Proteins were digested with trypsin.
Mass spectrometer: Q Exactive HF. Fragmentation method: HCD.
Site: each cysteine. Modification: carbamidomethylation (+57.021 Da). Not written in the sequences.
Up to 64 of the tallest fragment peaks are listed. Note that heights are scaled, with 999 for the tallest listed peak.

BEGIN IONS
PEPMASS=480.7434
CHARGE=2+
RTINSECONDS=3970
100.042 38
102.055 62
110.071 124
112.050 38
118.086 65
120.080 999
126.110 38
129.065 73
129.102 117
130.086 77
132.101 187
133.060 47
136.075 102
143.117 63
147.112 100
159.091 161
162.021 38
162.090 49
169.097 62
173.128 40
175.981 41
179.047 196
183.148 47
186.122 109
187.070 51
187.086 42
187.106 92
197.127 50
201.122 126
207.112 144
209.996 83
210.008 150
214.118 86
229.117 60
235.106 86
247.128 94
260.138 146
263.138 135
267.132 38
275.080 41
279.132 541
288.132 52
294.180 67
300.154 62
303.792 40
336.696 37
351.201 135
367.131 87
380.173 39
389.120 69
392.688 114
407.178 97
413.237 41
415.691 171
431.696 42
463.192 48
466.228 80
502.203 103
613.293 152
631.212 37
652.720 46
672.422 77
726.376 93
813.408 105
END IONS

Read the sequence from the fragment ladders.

Precursor neutral mass is 959.472 Da (m/z 480.7434, charge state 2+).

Take water plus a proton (19.018) as the start and read the y series from the C-terminus:
y1 147.112: +128.094 = K
y2 294.180: +147.068 = F
y3 351.201: +57.021 = G
y4 466.228: +115.027 = D
y5 613.293: +147.065 = F
y6 726.376: +113.083 = L/I
y7 813.408: +87.032 = S
Whole peptide (MH+) minus the last y ion: 147.07 = F

The matched peptide is FSIFDGFK, calculated mass 959.475 Da. The steps do not tell L from I, so the letters chosen there are not shown by the ladders.

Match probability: 99%
Identified fragments: 120.08 F immonium; 129.10 y1-H2O; 130.09 y1-NH3; 147.11 y1; 207.11 a2; 235.11 b2; 294.18 y2; 351.20 y3; 466.23 y4; 613.29 y5; 726.38 y6; 813.41 y7